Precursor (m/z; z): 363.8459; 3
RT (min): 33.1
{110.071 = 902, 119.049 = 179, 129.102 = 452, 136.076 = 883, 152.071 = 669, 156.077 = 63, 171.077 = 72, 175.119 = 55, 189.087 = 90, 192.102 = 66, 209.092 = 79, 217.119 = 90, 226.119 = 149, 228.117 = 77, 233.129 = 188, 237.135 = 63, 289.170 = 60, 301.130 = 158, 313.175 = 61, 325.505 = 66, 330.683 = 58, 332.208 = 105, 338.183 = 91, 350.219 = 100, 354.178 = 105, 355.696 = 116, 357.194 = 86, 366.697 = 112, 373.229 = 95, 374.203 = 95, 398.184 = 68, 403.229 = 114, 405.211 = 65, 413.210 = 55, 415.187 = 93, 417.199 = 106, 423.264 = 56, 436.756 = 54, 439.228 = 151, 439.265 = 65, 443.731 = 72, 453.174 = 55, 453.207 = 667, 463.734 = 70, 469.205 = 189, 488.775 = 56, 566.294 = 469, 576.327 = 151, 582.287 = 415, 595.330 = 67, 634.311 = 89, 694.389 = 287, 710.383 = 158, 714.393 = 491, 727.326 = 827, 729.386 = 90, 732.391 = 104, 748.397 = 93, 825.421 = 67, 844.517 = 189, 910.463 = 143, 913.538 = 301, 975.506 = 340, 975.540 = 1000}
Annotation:
m/z 325.505: y8^3
m/z 355.696: b6^2
m/z 413.210: b7^2
m/z 439.228: y7^2
m/z 469.205: b4
m/z 582.287: b5
m/z 710.383: b6
m/z 825.421: b7
Possible peptides:
1. DPQQIKDM[+15.9949]V: 0.85
Molecular formula: C45H76N12O17S
Theoretical neutral mass: 1088.5172 Da
Explained intensity: 10%
Bonds covered: 6 of 8
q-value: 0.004
Protein's organism: Homo sapiens

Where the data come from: The sample was sourced from Homo sapiens. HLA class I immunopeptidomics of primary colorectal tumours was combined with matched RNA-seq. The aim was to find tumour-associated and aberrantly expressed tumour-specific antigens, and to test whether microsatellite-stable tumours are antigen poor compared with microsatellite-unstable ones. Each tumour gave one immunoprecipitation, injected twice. The sample: material: primary tumor tissue (colon); clinical group: colorectal adenocarcinoma; extract: HLA class I peptides (W6/32 immunoprecipitation). The peptides under study were measured in the absence of a protease digestion step. The experiment used Orbitrap Ascend as its mass spectrometer.